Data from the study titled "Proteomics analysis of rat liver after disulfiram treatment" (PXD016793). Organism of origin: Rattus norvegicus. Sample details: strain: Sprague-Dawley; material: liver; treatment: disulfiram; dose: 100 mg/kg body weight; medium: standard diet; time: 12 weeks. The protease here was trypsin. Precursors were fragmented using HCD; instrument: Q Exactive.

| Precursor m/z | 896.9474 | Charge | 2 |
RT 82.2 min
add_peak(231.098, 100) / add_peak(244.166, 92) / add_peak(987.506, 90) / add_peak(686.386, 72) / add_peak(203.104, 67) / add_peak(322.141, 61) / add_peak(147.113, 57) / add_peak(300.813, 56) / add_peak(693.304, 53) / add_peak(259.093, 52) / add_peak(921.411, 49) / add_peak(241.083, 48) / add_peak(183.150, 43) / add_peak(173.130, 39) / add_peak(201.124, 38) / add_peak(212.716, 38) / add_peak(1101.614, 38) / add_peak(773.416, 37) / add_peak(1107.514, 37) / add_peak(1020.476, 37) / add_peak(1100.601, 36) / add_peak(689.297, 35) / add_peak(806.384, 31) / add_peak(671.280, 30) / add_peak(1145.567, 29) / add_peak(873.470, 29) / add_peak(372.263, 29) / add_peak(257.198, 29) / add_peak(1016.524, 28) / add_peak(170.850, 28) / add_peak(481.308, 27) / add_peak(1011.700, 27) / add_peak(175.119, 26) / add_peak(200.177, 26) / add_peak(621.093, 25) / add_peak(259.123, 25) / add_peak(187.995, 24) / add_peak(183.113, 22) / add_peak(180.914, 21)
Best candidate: [Carbamidomethyl]-TYFSHIDVSPGSAQVK (confidence 20%) / TYFSH[Carbamidomethyl]IDVSPGSAQVK (confidence 5%)
Neutral mass: 1791.880 Da
Identified fragments for the first candidate: 987.506 -> y10, 686.386 -> y7, 322.141 -> b2, 147.113 -> y1, 693.304 -> b5, 921.411 -> b7, 773.416 -> y8, 1107.514 -> b9, 1020.476 -> b8, 1100.601 -> y11, 806.384 -> b6